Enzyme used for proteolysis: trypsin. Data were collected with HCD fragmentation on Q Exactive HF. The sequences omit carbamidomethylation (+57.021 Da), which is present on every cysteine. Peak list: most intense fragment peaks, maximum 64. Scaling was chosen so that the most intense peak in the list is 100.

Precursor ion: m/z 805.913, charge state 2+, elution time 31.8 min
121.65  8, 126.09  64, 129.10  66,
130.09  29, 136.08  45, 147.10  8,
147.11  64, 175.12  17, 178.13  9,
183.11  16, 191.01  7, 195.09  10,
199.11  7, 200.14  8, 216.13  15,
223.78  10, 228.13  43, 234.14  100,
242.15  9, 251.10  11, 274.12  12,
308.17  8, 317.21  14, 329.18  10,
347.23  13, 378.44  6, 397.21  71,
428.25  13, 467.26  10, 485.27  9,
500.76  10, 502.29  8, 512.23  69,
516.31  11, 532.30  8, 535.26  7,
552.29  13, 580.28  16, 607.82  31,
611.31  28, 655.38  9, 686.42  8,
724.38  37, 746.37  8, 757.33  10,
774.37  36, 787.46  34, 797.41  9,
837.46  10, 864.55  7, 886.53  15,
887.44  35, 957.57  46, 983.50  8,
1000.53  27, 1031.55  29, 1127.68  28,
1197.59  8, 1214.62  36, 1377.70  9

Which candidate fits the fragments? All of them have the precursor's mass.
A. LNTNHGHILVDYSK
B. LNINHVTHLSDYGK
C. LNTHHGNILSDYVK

LNTNHGHILVDYSK, candidate A.

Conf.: near certain
Fragment assignments:
  129.10 y(1)-H2O
  130.09 y(1)-NH3
  136.08 Y immonium
  147.11 y(1)
  195.09 internal-HG
  200.14 a(2)
  216.13 y(2)-H2O
  228.13 b(2)
  234.14 y(2)
  251.10 internal-YS
  308.17 internal-GHI
  329.18 b(3)
  397.21 y(3)
  500.76 b(9)^2
  512.23 y(4)
  552.29 a(5)
  580.28 b(5)
  607.82 b(11)^2
  611.31 y(5)
  724.38 y(6)
  746.37 a(7)
  757.33 b(7)-NH3
  774.37 b(7)
  797.41 prec-NH3^2
  837.46 y(7)
  887.44 b(8)
  983.50 b(9)-NH3
  1000.53 b(9)
  1031.55 y(9)
  1197.59 b(11)-NH3
  1214.62 b(11)
  1377.70 b(12)